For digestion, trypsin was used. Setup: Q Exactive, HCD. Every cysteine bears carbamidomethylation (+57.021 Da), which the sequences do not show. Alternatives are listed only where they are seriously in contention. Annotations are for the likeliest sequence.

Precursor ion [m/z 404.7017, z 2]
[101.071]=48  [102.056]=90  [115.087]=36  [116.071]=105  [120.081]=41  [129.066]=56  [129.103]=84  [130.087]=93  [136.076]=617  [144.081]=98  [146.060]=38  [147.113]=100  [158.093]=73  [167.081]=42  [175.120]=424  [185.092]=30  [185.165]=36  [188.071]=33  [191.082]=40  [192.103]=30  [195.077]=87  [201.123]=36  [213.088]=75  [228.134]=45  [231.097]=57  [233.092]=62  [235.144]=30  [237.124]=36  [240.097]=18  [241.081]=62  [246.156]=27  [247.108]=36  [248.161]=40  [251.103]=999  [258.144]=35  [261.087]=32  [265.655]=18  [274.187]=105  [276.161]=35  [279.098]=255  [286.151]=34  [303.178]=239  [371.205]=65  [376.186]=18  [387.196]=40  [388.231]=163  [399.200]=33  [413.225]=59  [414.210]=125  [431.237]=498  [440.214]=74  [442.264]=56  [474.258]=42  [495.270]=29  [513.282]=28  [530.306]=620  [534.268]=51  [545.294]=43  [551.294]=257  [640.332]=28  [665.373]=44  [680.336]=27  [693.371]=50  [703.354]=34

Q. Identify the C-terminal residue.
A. Arginine, R.

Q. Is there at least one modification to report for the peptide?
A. No, nothing to report.

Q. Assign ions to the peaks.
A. immonium Q = 101.071 | int(GA) = 129.066 | immonium Y = 136.076 | y1-NH3 = 158.093 | y1 = 175.120 | int(VQ) = 228.134 | y2 = 246.156 | a2 = 251.103 | b2-H2O = 261.087 | y5^2+ = 265.655 | b2 = 279.098 | y3-NH3 = 286.151 | y3 = 303.178 | y4-H2O = 413.225 | y4-NH3 = 414.210 | y4 = 431.237 | y5-NH3 = 513.282 | y5 = 530.306 | y6 = 693.371

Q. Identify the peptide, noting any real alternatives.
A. DYVQGAR
How sure: confident

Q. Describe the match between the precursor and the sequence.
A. The deviation from the calculated m/z of 404.7010 is +1.6 ppm.

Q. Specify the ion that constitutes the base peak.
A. The ion observed at m/z 251.103 is a2. It represents the first 2 residues (DY), charge 1+, minus CO.

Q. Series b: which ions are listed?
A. b2.